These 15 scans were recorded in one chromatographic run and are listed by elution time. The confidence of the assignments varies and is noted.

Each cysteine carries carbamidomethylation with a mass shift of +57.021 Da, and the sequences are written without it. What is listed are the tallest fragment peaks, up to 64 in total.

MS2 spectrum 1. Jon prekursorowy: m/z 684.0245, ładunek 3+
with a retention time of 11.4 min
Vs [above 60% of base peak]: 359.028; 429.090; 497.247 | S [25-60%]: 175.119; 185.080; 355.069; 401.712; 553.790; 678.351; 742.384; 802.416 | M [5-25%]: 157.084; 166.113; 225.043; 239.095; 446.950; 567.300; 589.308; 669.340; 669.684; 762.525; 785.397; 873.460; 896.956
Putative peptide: TRTHAPASGNLAAPSSAERR
Est. probability: 90%
Alternatives: none in contention
PTMs: none | Share of listed intensity explained: 58% | Organism: Caulobacter vibrioides | Neutral mass: 2049.052 Da
Matched peaks:
y2^2	166.113
y1	175.119
y7^2	401.712
b10^2	497.247
b11^2	553.790
b5	567.300
b12^2	589.308
parent-17^3	678.351
y15^2	742.384
y7-17	785.397
y7	802.416
y8	873.460
y18^2	896.956

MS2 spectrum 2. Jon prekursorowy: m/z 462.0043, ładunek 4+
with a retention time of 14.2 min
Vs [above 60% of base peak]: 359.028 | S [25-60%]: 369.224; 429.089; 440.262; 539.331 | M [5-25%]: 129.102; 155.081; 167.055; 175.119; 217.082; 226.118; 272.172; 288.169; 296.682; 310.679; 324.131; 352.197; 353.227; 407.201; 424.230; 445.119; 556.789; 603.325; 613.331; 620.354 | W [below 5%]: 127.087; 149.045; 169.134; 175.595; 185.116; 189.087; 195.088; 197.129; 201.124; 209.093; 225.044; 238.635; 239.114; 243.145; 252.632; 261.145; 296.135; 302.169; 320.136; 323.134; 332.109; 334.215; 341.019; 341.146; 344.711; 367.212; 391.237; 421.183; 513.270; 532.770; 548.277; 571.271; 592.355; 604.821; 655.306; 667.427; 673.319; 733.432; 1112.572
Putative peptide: KTHGPVLSEDNKVAPPR
Est. probability: 99%
Alternatives: none in contention
PTMs: none | Share of listed intensity explained: 50% | Organism: Caulobacter vibrioides | Neutral mass: 1843.988 Da
Matched peaks:
internal-GP-28	127.087
internal-GP	155.081
internal-PV-28	169.134
y1	175.119
b3-17^2	175.595
y3^2	185.116
internal-SE-28	189.087
internal-HG	195.088
internal-PV	197.129
internal-LS	201.124
internal-SE	217.082
internal-TH	239.114
internal-NK	243.145
b5-17^2	252.632
b5^2	261.145
y2	272.172
internal-THG	296.135
b6-17^2	302.169
b6^2	310.679
internal-SED	332.109
y6^2	334.215
y3-17	352.197
b3	367.212
y3	369.224
y7^2	391.237
b4-17	407.201
b4	424.230
y4	440.262
y9^2	513.270
b10^2	532.770
y5	539.331
y10-17^2	548.277
y10^2	556.789
a6	592.355
b6-17	603.325
y11-17^2	604.821
y11^2	613.331
b6	620.354
y6	667.427
b7	733.432
y10	1112.572

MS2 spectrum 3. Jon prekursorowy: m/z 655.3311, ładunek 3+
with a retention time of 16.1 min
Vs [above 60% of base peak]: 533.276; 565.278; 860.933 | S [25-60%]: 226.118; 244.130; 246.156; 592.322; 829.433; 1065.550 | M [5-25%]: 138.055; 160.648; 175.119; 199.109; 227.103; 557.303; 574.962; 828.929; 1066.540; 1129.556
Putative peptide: KDPTKQHPPM[+15.9949]EGWIQR
Est. probability: 60%
Alternatives: none in contention
Neutral mass: 1962.971 Da
Matched peaks:
y1	175.119
internal-PT	199.109
b2-18	226.118
b2-17	227.103
b2	244.130
y9-64^2	533.276
y9^2	565.278
internal-PTKQH	592.322
y14^2	860.933
y9-64	1065.550
y9	1129.556

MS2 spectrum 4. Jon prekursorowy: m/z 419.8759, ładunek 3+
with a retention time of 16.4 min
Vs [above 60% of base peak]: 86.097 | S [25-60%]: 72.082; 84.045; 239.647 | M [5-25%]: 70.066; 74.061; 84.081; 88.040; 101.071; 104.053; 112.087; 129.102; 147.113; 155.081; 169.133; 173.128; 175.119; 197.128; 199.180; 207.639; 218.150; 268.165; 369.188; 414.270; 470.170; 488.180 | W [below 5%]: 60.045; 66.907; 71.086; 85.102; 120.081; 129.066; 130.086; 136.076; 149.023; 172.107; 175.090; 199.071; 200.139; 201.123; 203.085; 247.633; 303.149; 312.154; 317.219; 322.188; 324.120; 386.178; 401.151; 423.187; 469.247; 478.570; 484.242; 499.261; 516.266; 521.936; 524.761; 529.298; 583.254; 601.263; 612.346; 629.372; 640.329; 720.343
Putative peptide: none found
Neutral mass: 1256.606 Da

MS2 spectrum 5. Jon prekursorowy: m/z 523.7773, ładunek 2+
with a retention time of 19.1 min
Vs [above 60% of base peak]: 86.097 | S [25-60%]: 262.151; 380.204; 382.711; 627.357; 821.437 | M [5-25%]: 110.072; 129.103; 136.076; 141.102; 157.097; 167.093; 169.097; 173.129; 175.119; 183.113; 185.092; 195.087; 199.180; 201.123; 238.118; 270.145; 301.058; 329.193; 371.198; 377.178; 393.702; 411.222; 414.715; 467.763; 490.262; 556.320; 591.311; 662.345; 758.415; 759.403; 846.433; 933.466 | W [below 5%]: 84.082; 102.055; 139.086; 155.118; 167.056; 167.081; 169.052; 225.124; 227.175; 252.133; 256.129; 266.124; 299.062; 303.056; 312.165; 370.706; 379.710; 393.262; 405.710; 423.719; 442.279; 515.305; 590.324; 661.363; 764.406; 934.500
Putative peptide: unidentified
Neutral mass: 1045.540 Da

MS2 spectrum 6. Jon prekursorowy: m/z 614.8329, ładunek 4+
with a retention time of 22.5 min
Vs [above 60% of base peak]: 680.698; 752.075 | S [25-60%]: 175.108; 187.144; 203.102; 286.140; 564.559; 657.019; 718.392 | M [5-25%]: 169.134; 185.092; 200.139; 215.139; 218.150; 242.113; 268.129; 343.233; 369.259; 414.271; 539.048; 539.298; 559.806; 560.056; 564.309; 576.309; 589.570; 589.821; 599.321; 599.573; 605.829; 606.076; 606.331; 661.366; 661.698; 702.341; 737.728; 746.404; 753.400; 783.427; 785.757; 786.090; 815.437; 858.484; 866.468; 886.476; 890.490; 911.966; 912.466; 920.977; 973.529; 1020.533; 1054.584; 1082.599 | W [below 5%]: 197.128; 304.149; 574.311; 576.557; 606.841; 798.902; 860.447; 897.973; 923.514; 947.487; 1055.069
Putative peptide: TTTLAKPAIRPARPEFSSGPCAK
Est. probability: 90%
Alternatives: none in contention
PTMs: only the fixed ones | Share of listed intensity explained: 72% | Organism: Caulobacter vibrioides | Neutral mass: 2455.302 Da
Matched peaks:
a2	175.108
b2-18	185.092
internal-TL-28	187.144
internal-TL-18	197.128
y2-18	200.139
b2	203.102
internal-TL	215.139
y2	218.150
internal-SGP	242.113
b3-18	286.140
b3	304.149
internal-TLAK	414.271
y20^4	539.048
y20^4 M+1	539.298
y21^4	564.309
y21^4 M+1	564.559
y22^4	589.570
y22^4 M+1	589.821
y18^3	657.019
b19^3	661.366
b19^3 M+1	661.698
y19^3	680.698
y13^2	702.341
y20^3	718.392
y21^3	752.075
y22^3	785.757
y22^3 M+1	786.090
y17-18^2	911.966
y17-17^2	912.466
y17^2	920.977

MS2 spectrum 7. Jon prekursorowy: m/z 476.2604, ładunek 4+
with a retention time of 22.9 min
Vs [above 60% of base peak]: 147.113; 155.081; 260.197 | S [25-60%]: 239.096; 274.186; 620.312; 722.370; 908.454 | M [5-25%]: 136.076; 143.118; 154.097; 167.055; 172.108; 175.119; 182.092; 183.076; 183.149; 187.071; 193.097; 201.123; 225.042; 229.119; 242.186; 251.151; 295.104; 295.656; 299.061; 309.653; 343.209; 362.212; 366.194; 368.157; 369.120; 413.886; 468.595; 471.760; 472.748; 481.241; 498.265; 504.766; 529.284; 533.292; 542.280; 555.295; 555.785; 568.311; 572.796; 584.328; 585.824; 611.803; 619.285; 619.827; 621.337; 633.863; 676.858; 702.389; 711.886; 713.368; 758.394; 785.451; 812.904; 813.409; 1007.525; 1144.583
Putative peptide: QAGELHVHRVELASDLK
Est. probability: 90%
Alternatives: none in contention
PTMs: none | Share of listed intensity explained: 50% | Organism: Caulobacter vibrioides | Neutral mass: 1901.012 Da
Matched peaks:
y1	147.113
a2	172.108
b2-18	182.092
b2-17	183.076
internal-GE	187.071
internal-VE-28	201.123
internal-VE	229.119
y2-18	242.186
internal-LH	251.151
y2	260.197
b6-18^2	309.653
b4-18	368.157
y12^3	468.595
parent-18^4	471.760
b5-18	481.241
y5	533.292
y15^3	568.311
y10^2	584.328
b6-17	619.285
b11-18^2	619.827
b11-17^2	620.312
y11^2	633.863
b12-17^2	676.858
y12^2	702.389
b13-18^2	711.886
y7-17	758.394
b15-18^2	812.904
b15-17^2	813.409

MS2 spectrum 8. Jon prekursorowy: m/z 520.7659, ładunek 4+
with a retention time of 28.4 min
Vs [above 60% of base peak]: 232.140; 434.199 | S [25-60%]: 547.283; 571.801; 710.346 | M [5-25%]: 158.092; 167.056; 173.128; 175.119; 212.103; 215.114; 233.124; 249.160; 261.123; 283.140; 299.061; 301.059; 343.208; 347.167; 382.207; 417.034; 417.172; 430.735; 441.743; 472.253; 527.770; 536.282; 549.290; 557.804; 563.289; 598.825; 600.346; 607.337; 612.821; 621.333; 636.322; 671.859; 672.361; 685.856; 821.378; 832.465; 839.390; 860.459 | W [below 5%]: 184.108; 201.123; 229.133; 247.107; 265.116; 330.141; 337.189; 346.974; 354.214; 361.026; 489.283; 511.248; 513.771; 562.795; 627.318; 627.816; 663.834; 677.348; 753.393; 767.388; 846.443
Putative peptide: RSVEKPYPNAVEYISDGR
Est. probability: 99%
Alternatives: none in contention
PTMs: none | Share of listed intensity explained: 75% | Organism: Caulobacter vibrioides | Neutral mass: 2079.034 Da
Matched peaks:
y1-17	158.092
internal-IS-28	173.128
y1	175.119
internal-PN-28	184.108
internal-IS	201.123
internal-PN	212.103
y2-17	215.114
y2	232.140
internal-PY	261.123
internal-PNA	283.140
y3-17	330.141
b3	343.208
y3	347.167
internal-PNAV	382.207
y4-17	417.172
b7^2	430.735
y4	434.199
b4	472.253
internal-PNAVE	511.248
b9-17^2	527.770
b9^2	536.282
y5	547.283
b10-18^2	562.795
b10-17^2	563.289
b10^2	571.801
b5	600.346
b11-17^2	612.821
b11^2	621.333
b12-17^2	677.348
b12^2	685.856
y6	710.346
b13^2	767.388
y7-18	821.378
a7	832.465
y7	839.390
b7	860.459

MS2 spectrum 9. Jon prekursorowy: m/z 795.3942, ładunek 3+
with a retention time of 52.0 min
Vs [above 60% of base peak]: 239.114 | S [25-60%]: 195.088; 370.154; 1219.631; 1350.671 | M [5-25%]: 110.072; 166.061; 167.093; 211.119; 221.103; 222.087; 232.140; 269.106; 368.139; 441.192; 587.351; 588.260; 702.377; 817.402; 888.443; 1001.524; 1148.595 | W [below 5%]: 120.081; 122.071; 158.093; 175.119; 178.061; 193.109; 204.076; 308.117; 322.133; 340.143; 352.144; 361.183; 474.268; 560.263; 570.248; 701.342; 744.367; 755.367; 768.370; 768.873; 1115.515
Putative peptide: unidentified
Neutral mass: 2383.161 Da
Some peaks fit a peptide that may have been co-isolated: THMAFLADDLLEGR, charge 2, m/z 794.89; its peaks: y1 175.119, y2 232.140, b2 239.114, y3 361.183, b3 370.154, b4 441.192, y4 474.268, y5 587.351, b5 588.260, b6 701.342, y6 702.377, y7 817.402, y8 888.443, y9 1001.524, b10 1115.515, y10 1148.595, y11 1219.631, y12 1350.671

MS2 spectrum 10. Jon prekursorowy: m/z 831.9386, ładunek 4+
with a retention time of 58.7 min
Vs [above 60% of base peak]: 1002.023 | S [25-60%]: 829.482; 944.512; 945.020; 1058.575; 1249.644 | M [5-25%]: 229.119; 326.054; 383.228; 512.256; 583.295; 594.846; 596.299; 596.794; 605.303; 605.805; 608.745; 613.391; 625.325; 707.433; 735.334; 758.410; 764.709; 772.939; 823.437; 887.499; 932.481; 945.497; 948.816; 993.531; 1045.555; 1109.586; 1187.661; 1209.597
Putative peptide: unidentified
Neutral mass: 3323.725 Da

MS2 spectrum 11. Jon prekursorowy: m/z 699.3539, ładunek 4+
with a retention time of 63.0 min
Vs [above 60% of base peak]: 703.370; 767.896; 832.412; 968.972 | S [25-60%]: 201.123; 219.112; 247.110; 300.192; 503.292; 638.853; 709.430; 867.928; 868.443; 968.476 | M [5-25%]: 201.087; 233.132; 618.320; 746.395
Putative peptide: SIVM[+15.9949]IGEIGGSAEEEAAQFLKDEAKR
Est. probability: 90%
Alternatives: none in contention
PTMs: oxidation on M4 | Share of listed intensity explained: 82% | Organism: Caulobacter vibrioides | Neutral mass: 2793.386 Da
Matched peaks:
internal-AE	201.087
b2	201.123
internal-VM[+15.9949]	247.110
b3	300.192
y4	503.292
y5	618.320
y11^2	638.853
y12^2	703.370
y13^2	767.896
y14^2	832.412
y15^2	867.928
y18^2	968.476
y18^2 M+1	968.972

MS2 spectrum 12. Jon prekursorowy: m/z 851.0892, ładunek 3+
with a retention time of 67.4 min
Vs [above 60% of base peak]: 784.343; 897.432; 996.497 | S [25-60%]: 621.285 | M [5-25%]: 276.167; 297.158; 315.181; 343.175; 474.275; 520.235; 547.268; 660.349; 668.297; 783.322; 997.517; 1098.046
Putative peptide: GVIGFWPAQAQGDDIVLYTDETR
Est. probability: 90%
Alternatives: none in contention
PTMs: none | Share of listed intensity explained: 78% | Organism: Caulobacter vibrioides | Neutral mass: 2550.246 Da
Matched peaks:
y2	276.167
internal-PAQ	297.158
b5	474.275
y4	520.235
y5	621.285
b6	660.349
y6	784.343
y7	897.432
y8	996.497

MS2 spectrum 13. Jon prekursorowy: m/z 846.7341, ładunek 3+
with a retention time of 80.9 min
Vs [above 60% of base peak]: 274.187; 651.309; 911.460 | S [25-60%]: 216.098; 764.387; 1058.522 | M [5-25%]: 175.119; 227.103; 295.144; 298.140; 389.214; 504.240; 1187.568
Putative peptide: SAGVGDTVYFGPEAEFFIFDDVR
Est. probability: 90%
Alternatives: none in contention
PTMs: none | Share of listed intensity explained: 100% | Organism: Caulobacter vibrioides | Neutral mass: 2537.180 Da
Matched peaks:
y1	175.119
b3	216.098
internal-PE	227.103
y2	274.187
internal-FF	295.144
internal-PEA	298.140
y3	389.214
y4	504.240
y5	651.309
y6	764.387
y7	911.460
y8	1058.522
y9	1187.568

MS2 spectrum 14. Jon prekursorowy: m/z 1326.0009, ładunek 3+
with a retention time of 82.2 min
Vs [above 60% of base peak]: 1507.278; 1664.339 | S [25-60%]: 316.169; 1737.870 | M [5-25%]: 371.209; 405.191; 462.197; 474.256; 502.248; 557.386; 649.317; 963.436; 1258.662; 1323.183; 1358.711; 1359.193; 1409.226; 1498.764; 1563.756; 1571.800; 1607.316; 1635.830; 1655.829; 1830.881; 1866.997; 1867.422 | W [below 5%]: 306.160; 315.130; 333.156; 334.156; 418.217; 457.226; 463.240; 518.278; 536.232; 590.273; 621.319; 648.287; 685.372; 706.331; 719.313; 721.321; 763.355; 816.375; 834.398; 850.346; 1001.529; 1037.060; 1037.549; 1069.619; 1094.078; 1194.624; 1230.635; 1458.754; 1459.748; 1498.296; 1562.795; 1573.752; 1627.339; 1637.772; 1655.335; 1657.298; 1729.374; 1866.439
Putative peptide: MIAWFGGAEPVTAEGAMALASAYQAIGQNPQATDLIRR
Est. probability: 90%
Alternatives: none in contention
PTMs: none | Share of listed intensity explained: 84% | Organism: Caulobacter vibrioides | Neutral mass: 3974.981 Da
Matched peaks:
internal-WF-28	306.160
internal-GGAE	315.130
b3	316.169
internal-FGGA	333.156
internal-WF	334.156
internal-IAW	371.209
internal-AWF	405.191
a4	474.256
b4	502.248
internal-IAWF	518.278
y4	557.386
a5	621.319
b5	649.317
b6	706.331
b7	763.355
b8-18	816.375
b8	834.398
b9	963.436
y18^2	1001.529
y19^2	1037.060
y9	1069.619
y22^2	1194.624
y24^2	1258.662
y25^2	1323.183
y26^2	1358.711
y27^2	1409.226
y28^2	1458.754
y29-18^2	1498.296
y29-17^2	1498.764
y29^2	1507.278
y30-18^2	1562.795
y30^2	1571.800
y31^2	1607.316
y32-17^2	1627.339
y32^2	1635.830
y33-18^2	1655.335
y33-17^2	1655.829
y33^2	1664.339
y34-17^2	1729.374
y34^2	1737.870
y36^2	1866.439

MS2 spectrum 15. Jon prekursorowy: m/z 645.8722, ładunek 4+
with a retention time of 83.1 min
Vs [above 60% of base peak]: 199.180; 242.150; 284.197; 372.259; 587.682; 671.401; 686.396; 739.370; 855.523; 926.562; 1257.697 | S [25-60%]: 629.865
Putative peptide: TALQNAASVAGLLITTEAAIVEAPKK
Est. probability: 60%
Alternatives: none in contention
Neutral mass: 2579.460 Da
Matched peaks:
internal-LQ	242.150
internal-GLL	284.197
y3	372.259
y6	671.401
b8-18	739.370
y8	855.523
y9	926.562
y12	1257.697

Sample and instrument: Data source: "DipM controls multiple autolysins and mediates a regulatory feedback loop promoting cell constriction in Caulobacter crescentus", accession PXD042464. Sample: Caulobacter vibrioides. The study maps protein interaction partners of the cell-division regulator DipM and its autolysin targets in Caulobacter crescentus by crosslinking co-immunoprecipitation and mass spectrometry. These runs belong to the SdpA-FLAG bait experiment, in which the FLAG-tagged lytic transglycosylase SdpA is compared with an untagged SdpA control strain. Experimental condition: strain: NA1000 derivative; material: cells; extract: anti-FLAG co-immunoprecipitation after formaldehyde crosslinking. Proteins were cut into peptides with trypsin. These are HCD spectra acquired on Q Exactive Plus.